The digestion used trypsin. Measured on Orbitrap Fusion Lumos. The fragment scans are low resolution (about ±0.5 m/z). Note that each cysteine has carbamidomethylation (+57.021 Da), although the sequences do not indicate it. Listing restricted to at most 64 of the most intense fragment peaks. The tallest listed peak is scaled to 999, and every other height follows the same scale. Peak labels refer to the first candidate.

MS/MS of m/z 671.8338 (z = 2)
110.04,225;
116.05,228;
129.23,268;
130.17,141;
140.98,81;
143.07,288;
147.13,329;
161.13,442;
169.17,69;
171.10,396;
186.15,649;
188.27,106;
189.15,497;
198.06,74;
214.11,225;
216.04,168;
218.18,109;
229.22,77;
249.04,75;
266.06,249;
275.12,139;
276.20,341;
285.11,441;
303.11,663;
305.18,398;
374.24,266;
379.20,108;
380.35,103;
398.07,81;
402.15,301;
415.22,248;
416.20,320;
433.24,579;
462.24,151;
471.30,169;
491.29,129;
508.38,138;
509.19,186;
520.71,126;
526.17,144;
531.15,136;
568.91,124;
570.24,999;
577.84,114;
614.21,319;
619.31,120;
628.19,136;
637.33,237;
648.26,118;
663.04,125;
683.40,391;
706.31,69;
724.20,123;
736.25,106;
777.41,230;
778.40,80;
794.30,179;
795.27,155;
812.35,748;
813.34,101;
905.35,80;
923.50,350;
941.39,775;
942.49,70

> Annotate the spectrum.
110.04 immonium H; 147.13 y1+; 161.13 a2+; 171.10 b2-H2O+; 189.15 b2+; 218.18 y2+; 275.12 a3+; 285.11 b3-H2O+; 303.11 b3+; 305.18 y3+; 374.24 a4+; 402.15 b4+; 415.22 y4-H2O+; 416.20 y4-NH3+; 433.24 y4+; 471.30 y8++; 531.15 b5+; 570.24 y5+; 577.84 y10++; 663.04 p-H2O++; 683.40 y6+; 812.35 y7+; 813.34 y7+ isotope; 941.39 y8+; 942.49 y8+ isotope

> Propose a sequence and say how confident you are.
STNVEELHQSAK
Estimated confidence: 0.99
Lower-ranked matches: n/a

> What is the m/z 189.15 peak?
m/z 189.15, ion b2+, the first 2 residues (ST), charge 1+.

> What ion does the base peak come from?
The peak at m/z 570.24 comes from y5+, that is, the last 5 residues (HQSAK), charge 1+.

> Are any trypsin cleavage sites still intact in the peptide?
No site was missed.